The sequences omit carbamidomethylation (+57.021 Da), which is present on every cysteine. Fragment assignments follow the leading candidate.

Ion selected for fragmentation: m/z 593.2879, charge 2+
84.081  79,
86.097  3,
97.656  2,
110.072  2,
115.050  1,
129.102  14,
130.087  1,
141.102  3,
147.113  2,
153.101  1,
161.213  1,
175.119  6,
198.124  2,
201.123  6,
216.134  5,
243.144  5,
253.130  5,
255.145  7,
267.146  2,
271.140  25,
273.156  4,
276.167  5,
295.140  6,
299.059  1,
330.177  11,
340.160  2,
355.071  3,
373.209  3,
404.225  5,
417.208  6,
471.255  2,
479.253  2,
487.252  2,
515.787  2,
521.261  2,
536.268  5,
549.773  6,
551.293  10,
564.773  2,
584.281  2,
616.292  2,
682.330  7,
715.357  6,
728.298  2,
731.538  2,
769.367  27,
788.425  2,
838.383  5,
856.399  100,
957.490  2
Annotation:
* 175.119 = y1 +R
* 276.167 = y2 +T
* 404.225 = y3 +Q
* 551.293 = y4 +F
* 682.330 = y5 +M
* 769.367 = y6 +S
* 856.399 = y7 +S
* 549.773 = y8(2+) +K[GG]
* 330.177 = b2 +SK[GG]
* 417.208 = b3 +S
* 267.146 = y4-H2O(2+)
* 838.383 = y7-H2O
* 584.281 = parent-H2O(2+)
Putative peptide: SK[GG]SSMFQTR
ID confidence: 99%
PTMs: a diglycine remnant of ubiquitin on K2 | Theoretical neutral mass: 1184.5608 Da | Intensity explained: 47% | From protein: Platelet glycoprotein 4 (Cd36, Q08857) | Taxon: Mus musculus | Observed mass: 1184.561 Da | Order not shown by the fragments: none

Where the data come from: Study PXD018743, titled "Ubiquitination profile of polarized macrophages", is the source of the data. Sampled organism(s): Mus musculus. Experimental condition: material: macrophages; treatment: interleukin-4; extract: K-ε-GG ubiquitin remnant peptide enrichment. Digestion enzyme: trypsin. Instrument = Q Exactive; fragmentation = HCD.